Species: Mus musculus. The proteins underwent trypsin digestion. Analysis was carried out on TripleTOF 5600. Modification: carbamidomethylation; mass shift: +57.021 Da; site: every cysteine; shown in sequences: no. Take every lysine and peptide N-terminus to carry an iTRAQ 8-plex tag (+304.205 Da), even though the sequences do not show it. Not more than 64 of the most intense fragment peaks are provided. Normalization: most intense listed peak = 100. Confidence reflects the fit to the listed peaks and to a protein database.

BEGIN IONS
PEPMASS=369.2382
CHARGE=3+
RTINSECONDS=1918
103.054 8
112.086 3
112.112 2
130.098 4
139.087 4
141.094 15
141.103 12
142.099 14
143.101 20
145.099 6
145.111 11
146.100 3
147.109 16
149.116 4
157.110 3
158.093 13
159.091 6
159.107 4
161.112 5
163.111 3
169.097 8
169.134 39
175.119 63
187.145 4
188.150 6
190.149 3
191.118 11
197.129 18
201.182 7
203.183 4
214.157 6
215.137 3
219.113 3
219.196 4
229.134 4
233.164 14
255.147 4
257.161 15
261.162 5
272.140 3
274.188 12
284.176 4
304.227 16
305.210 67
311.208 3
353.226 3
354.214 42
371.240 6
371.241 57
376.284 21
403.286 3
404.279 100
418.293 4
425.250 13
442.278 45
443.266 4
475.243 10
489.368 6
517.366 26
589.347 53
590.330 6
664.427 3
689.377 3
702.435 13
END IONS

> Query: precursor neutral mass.
A neutral mass of 1104.693 Da follows from (m/z − 1.00728) × 3.

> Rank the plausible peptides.
1. VLFAPVR [very strong, 99%]

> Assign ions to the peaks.
y1 175.119
y2 274.188
y3 371.240
y4 442.278
y5 589.347
y6 702.435
b1 404.279
b2 517.366
y1-18 157.110
y1-17 158.093
y2-17 257.161
y3-17 354.214
y4-17 425.250
a1 376.284
a2 489.368
internal AP-28 141.103
internal AP 169.097
internal PV-28 169.134
internal FA-28 191.118
internal PV 197.129
internal FA 219.113
internal LF-28 233.164
internal LF 261.162
imm(R-17) 112.086

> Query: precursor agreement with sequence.
Error in ppm: -3.1 (calculated m/z 369.2393).

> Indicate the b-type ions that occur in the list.
b1 and b2.

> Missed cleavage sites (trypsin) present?
None were missed.